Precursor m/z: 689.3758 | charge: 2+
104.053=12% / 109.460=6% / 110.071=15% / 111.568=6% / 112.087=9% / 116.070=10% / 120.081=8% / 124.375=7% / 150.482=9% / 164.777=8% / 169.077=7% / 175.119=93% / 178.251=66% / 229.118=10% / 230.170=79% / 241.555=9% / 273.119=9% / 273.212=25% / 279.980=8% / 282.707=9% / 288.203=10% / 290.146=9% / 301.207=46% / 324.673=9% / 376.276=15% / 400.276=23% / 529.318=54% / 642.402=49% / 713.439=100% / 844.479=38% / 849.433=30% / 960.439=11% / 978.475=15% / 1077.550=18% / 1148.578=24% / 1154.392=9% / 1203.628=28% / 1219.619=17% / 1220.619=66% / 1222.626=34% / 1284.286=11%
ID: [+229.1629]-AVELAMIMDR
Assignment confidence: 0.99
Mods: a TMT 6/10/11-plex tag on the N-terminus; Elemental formula: C56[13C]4H105N14[15N]O17S2; Calculated monoisotopic mass: 1376.7359 Da; Share of listed intensity explained: 63%; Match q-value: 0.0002; Order not fixed by the main ion series: I7-M8
Peak annotations:
104.053=12% [immonium M] / 109.460=6% [?] / 110.071=15% [?] / 111.568=6% [?] / 112.087=9% [immonium R-NH3] / 116.070=10% [?] / 120.081=8% [?] / 124.375=7% [?] / 150.482=9% [?] / 164.777=8% [?] / 169.077=7% [?] / 175.119=93% [y1] / 178.251=66% [?] / 229.118=10% [internal VE] / 230.170=79% [tag ion] / 241.555=9% [?] / 273.119=9% [y2-NH3] / 273.212=25% [a1] / 279.980=8% [?] / 282.707=9% [?] / 288.203=10% [?] / 290.146=9% [y2] / 301.207=46% [b1] / 324.673=9% [?] / 376.276=15% [?] / 400.276=23% [b2] / 529.318=54% [b3] / 642.402=49% [b4] / 713.439=100% [b5] / 844.479=38% [b6] / 849.433=30% [y7] / 960.439=11% [?] / 978.475=15% [y8] / 1077.550=18% [y9] / 1148.578=24% [?] / 1154.392=9% [?] / 1203.628=28% [b9] / 1219.619=17% [?] / 1220.619=66% [?] / 1222.626=34% [?] / 1284.286=11% [?]

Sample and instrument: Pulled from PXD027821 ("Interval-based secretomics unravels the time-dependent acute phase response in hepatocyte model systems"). Sample species: Homo sapiens. Recorded for this sample: material: secretome (cell culture supernatant). The sample was digested using trypsin. Data acquired on Q Exactive.